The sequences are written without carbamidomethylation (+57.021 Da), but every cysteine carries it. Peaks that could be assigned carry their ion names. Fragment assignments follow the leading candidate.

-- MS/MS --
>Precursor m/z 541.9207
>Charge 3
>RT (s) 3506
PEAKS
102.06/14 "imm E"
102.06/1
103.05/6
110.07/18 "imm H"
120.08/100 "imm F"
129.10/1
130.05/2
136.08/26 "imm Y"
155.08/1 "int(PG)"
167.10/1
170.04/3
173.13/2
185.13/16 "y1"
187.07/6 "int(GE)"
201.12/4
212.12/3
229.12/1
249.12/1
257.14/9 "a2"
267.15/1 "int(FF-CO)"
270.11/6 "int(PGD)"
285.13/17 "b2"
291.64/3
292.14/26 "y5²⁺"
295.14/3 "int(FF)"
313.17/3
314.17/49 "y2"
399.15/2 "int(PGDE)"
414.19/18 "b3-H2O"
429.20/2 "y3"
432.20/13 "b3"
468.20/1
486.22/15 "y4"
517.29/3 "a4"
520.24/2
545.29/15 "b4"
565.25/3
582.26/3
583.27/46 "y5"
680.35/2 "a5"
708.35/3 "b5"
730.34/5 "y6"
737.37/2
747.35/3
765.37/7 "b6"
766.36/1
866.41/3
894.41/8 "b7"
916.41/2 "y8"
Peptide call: HFFLYGEFPGDER[Label:13C(6)15N(4)]
Probability: 0.99
Close rivals: none found
Modifications: a heavy SILAC label on R13
Mass error: +0.6 ppm
Explained intensity: 89%
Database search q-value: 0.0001
Neutral mass: 1622.740 Da
Residues the ladder does not order: H1-F2

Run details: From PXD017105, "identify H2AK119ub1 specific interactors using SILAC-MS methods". The sample analysed here came from Homo sapiens. Conditions of this sample: strain: HEK293T; material: nuclear extract pull-down; extract: mononucleosome pull-down, in-gel digest; bait: H2AK119ub1 mononucleosome and unmodified H2A mononucleosome mixed. Digestion: trypsin. The spectra come from Q Exactive, and fragmentation was by HCD.